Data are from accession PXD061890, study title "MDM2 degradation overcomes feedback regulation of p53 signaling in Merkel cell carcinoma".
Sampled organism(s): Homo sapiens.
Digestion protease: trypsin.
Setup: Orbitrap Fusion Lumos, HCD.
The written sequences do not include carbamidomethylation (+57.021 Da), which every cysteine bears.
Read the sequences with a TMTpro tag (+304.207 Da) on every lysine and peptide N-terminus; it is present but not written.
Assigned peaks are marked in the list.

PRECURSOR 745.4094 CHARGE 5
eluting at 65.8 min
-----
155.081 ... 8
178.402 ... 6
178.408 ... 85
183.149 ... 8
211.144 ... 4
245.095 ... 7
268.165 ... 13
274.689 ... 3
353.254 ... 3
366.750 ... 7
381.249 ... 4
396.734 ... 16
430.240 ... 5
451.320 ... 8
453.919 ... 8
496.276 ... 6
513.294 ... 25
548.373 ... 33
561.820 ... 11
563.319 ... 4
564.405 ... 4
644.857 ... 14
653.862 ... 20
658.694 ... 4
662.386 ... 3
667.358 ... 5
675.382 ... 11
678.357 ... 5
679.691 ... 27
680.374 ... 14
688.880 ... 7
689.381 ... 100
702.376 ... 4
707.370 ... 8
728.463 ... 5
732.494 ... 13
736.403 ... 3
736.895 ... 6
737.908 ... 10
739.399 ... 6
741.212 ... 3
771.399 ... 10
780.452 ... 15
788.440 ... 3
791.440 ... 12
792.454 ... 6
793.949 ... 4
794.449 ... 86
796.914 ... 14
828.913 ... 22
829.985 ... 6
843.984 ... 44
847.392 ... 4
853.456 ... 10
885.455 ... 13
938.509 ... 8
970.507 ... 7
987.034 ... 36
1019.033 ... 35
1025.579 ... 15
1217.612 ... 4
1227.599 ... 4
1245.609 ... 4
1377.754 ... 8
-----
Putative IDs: unassigned
Measured neutral mass: 3722.011 Da